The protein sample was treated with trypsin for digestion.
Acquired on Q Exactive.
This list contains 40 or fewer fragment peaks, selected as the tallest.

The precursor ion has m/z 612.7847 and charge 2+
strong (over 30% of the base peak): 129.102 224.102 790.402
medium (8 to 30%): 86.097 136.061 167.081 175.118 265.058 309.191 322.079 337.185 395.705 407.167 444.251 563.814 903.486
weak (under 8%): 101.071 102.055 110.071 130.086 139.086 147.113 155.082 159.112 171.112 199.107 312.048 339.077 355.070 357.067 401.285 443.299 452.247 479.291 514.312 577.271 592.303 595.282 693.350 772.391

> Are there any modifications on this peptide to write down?
Yes. The peptide carries the following: phosphorylation on S1.

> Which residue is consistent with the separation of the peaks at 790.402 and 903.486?
Taking the difference yields 113.084, in agreement with leucine or isoleucine (L/I), residue mass 113.084.

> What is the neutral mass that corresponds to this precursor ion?
1223.555 Da, where the mass equals 2 times (m/z − 1.00728).

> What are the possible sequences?
S(ph)PGLPTSTSAAR
Chance of being right: 99%

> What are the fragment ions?
175.12 y1+ +R | 592.30 y6+ | 693.35 y7+ +T | 790.40 y8+ +P | 395.71 y8++ | 903.49 y9+ +L | 452.25 y9++ | 265.06 b2+ +S(ph)P | 322.08 b3+ +G | 772.39 y8-H2O+ | 167.08 b2-H3PO4+ | 224.10 b3-H3PO4+ | 337.19 b4-H3PO4+ | 155.08 int PG | 171.11 int GL | 199.11 int PT | 86.10 imm(L/I)

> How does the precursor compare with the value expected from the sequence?
Theoretical m/z 612.7846; mass error +0.1 ppm.